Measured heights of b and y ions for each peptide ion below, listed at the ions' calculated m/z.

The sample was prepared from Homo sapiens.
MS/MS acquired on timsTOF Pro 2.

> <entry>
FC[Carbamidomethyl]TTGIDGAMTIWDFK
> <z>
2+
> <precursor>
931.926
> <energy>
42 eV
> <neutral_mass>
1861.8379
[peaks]
294.181	44 (y2)
308.106	80 (b2)
409.154	34 (b3)
409.208	15 (y3)
510.202	56 (b4)
567.223	19 (b5)
595.287	44 (y4)
680.307	28 (b6)
708.372	53 (y5)
809.419	33 (y6)
923.393	13 (b9)
940.460	58 (y7)
1011.497	39 (y8)
1068.518	53 (y9)
1183.545	100 (y10)
1268.565	86 (b12)
1296.629	34 (y11)
1353.651	77 (y12)
1454.644	14 (b13)
1454.698	14 (y13)
1555.746	29 (y14)
1569.671	41 (b14)

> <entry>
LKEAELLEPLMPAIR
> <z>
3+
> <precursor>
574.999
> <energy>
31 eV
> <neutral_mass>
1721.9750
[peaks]
288.203	9 (y2)
294.170	19 (y5++)
342.700	13 (b6++)
359.240	8 (y3)
371.229	10 (b3)
399.239	7 (y7++)
399.242	8 (b7++)
442.266	11 (b4)
456.293	100 (y4)
571.309	17 (b5)
587.333	96 (y5)
634.352	9 (b11++)
684.393	24 (b6)
700.417	16 (y6)
797.470	56 (y7)
797.477	81 (b7)
926.513	13 (y8)
926.519	15 (b8)
1023.572	9 (b9)
1136.656	9 (b10)

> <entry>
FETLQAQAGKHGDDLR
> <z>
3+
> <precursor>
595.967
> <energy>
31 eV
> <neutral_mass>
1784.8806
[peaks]
277.118	12 (b2)
288.203	33 (y2)
356.672	55 (y6++)
378.166	42 (b3)
403.230	27 (y3)
449.230	45 (y8++)
484.749	51 (y9++)
548.778	57 (y10++)
575.278	38 (y5)
584.297	34 (y11++)
619.309	66 (b5)
648.326	82 (y12++)
692.336	79 (b13++)
704.868	55 (y13++)
712.337	100 (y6)
755.392	47 (y14++)
819.913	47 (y15++)
840.432	26 (y7)
897.454	29 (y8)
968.491	81 (y9)
1096.549	27 (y10)
1167.587	42 (y11)
1295.645	11 (y12)

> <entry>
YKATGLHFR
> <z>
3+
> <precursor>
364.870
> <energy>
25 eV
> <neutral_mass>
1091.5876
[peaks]
230.127	53 (y3++)
322.187	45 (y2)
365.703	75 (y6++)
459.246	72 (y3)
572.330	100 (y4)
629.352	35 (y5)
730.399	26 (y6)
801.437	19 (y7)

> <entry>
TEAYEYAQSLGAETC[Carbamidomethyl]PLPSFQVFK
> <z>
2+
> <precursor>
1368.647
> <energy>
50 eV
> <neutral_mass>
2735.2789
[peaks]
294.181	100 (y2)
594.241	9 (b5)
755.409	18 (y6)
757.304	24 (b6)
852.461	30 (y7)
956.400	16 (b8)
965.545	35 (y8)
1043.432	8 (b9)
1062.598	11 (y9)
1213.537	22 (b11)
1284.574	7 (b12)
1413.617	9 (b13)
1580.778	31 (y14)

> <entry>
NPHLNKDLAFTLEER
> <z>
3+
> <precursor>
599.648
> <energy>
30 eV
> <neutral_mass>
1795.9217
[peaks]
349.162	74 (b3)
433.204	91 (y3)
433.224	100 (y7++)
502.270	30 (b9++)
546.288	100 (y4)
647.336	71 (y5)
704.384	30 (b6)
794.404	14 (y6)
865.441	72 (y7)
978.525	36 (y8)
1003.532	14 (b9)
1093.552	14 (y9)
1335.690	35 (y11)

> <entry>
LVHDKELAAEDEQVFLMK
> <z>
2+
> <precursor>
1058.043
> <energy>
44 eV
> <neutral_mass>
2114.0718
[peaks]
278.153	100 (y2)
350.219	71 (b3)
391.237	41 (y3)
465.246	29 (b4)
538.306	24 (y4)
593.341	22 (b5)
722.383	98 (b6)
835.467	55 (b7)
894.475	47 (y7)
906.504	47 (b8)
977.541	20 (b9)
1009.502	22 (y8)
1280.619	27 (y11)
1393.703	43 (y12)
1522.746	43 (y13)
1577.781	22 (b14)
1650.841	20 (y14)

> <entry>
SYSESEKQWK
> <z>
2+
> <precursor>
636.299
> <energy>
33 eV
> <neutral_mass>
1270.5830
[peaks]
251.103	86 (b2)
333.192	17 (y2)
338.135	31 (b3)
461.251	100 (y3)
589.346	95 (y4)
683.252	33 (b6)
718.388	19 (y5)
805.420	61 (y6)
811.347	17 (b7)
934.463	72 (y7)
939.405	86 (b8)
1021.495	95 (y8)

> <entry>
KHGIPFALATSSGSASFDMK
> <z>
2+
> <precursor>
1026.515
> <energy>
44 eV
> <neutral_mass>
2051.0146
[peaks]
278.153	60 (y2)
323.183	100 (b3)
698.318	57 (y6)
842.371	42 (y8)
1036.594	92 (b10)

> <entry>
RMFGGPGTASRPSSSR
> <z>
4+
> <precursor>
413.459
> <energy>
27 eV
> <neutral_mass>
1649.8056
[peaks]
262.151	7 (y2)
267.138	15 (y5++)
288.149	28 (b2)
345.188	11 (y6++)
349.183	16 (y3)
388.704	33 (y7++)
424.223	29 (y8++)
435.217	62 (b3)
436.215	17 (y4)
438.213	14 (b9++)
474.746	45 (y9++)
492.239	52 (b4)
503.257	100 (y10++)
533.268	80 (y5)
549.260	54 (b5)
551.784	11 (y11++)
608.805	17 (y13++)
682.339	15 (y14++)
689.369	21 (y6)
695.338	7 (b14++)
703.334	4 (b7)
776.401	16 (y7)
804.382	9 (b8)

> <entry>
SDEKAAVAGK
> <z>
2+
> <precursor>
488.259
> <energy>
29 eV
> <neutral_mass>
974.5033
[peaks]
204.134	90 (y2)
275.171	12 (y3)
445.277	55 (y5)
460.204	66 (b4)
516.314	100 (y6)
602.278	46 (b6)
644.409	58 (y7)
773.452	30 (y8)